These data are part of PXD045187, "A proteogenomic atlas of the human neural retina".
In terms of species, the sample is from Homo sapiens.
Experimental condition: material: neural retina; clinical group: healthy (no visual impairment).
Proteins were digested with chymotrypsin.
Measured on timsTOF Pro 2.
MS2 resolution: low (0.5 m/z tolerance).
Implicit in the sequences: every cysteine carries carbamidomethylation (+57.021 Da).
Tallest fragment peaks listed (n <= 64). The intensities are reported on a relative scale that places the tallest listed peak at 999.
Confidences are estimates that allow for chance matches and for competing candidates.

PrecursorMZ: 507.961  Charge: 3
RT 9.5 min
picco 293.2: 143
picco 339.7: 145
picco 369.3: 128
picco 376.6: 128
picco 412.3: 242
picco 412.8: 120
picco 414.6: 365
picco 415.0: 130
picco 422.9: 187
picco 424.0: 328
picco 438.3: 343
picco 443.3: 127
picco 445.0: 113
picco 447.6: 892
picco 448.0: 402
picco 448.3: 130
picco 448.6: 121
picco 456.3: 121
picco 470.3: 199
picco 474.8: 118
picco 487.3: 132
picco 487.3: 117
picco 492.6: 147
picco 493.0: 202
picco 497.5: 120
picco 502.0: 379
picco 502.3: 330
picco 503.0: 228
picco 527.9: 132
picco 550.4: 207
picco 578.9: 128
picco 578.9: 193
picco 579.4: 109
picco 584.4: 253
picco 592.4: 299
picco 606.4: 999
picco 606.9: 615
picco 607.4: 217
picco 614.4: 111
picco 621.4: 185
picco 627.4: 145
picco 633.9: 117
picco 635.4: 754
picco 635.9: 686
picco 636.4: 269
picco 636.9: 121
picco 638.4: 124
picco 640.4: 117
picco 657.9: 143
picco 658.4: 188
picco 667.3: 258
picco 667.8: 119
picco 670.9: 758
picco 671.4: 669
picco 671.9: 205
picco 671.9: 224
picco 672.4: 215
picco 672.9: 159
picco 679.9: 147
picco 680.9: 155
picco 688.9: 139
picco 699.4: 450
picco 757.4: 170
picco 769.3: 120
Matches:
1. RLVSKDGKSKGIAY, 99%
Modifications: none; Matched intensity: 27%; Cleavages seen: 9 of 13; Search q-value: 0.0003; Source protein: Nucleolin (NCL, P19338); Species: Homo sapiens; Peptide ends: one end was not made by the enzyme; Residues the ladder does not order: R1-V3, G7-K8, S9-K10
What each peak is:
b(3) 369.3
y(8)²⁺ 412.3
b(4)-H2O 438.3
b(13)³⁺ 448.0
b(4) 456.3
prec-H2O³⁺ 502.0
b(10)²⁺ 550.4
b(11)²⁺ 578.9
b(5) 584.4
b(12)²⁺ 635.4
y(6) 638.4
b(13)²⁺ 670.9
b(6) 699.4